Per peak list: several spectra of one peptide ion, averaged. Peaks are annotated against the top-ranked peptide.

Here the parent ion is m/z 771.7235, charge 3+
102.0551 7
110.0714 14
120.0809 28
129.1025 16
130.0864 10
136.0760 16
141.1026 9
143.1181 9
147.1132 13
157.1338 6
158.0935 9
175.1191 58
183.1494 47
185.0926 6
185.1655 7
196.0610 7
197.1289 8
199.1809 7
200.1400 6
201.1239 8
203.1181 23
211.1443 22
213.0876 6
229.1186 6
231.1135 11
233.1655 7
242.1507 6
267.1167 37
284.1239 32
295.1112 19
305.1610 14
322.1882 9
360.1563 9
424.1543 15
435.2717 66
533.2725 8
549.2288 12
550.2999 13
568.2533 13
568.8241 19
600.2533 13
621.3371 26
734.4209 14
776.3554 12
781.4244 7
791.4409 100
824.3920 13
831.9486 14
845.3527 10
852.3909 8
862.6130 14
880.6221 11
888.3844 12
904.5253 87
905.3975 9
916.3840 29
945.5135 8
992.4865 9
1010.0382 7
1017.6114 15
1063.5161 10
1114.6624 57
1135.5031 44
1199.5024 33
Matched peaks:
y1	175.12
y2	322.19
y3	435.27
y4	550.30
y5	621.34
y6	734.42
y7	791.44
y8	904.53
y9	1017.61
y10	1114.66
y15²⁺	781.42
y16²⁺	831.95
y18²⁺	945.51
y19²⁺	1010.04
b2	295.11
b3	424.15
b11	1199.50
y1-NH3	158.09
y2-NH3	305.16
y4-NH3	533.27
b2-CH4SO	231.11
b3-CH4SO	360.16
b11-CH4SO	1135.50
a2	267.12
PI-CO internal	183.15
DL-CO internal	201.12
PI internal	211.14
DL internal	229.12
GLA internal	242.15
immonium E	102.06
immonium F	120.08
Top hit: M(+15.99)FENITAAPADPILGLADLFR + a sodium ion in place of a proton (+21.982 Da) (site open)
Match confidence: confident, 99%
Protein: Aspartate aminotransferase (aspC, P00509)

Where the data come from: Sample source (organism): Escherichia coli. Peptide fragmentation: HCD.